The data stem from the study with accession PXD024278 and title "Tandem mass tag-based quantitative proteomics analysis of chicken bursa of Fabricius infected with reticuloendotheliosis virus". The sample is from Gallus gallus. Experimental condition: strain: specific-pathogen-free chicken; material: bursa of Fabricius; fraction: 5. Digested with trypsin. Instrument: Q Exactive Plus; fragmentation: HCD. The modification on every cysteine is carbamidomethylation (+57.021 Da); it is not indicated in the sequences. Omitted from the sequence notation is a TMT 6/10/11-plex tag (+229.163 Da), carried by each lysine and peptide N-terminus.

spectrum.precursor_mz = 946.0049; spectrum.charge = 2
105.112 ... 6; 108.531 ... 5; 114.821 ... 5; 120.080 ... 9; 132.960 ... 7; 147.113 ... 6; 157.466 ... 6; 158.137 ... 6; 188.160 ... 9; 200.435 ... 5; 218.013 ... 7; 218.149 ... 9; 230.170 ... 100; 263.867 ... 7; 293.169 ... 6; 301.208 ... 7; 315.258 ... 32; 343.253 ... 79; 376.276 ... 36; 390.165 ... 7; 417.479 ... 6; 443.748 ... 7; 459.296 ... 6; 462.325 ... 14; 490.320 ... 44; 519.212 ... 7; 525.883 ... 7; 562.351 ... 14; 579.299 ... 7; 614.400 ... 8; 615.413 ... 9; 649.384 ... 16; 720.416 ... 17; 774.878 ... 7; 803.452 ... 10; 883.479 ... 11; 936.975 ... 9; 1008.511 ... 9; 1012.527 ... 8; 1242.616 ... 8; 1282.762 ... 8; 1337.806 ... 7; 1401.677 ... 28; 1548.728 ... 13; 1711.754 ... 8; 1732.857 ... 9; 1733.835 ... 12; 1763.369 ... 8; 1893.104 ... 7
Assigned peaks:
376.28 y1
562.35 y2
649.38 y3
720.42 y4
883.48 y5
1012.53 y6
1401.68 y9
1548.73 y10
774.88 y10^2+
343.25 b1
490.32 b2
1008.51 b6
1242.62 b8
315.26 a1
462.33 a2
390.17 internal PYE
120.08 F immonium
230.17 cleaved tag
Call: IFPYEEYASWK - 99%
Calculated mass: 1889.9969 Da
Mass error: -0.9 ppm
Intensity explained: 66%
Cleavages seen: 8 of 10
Protein's organism: Gallus gallus
Residues whose order the peaks leave open: P3-E5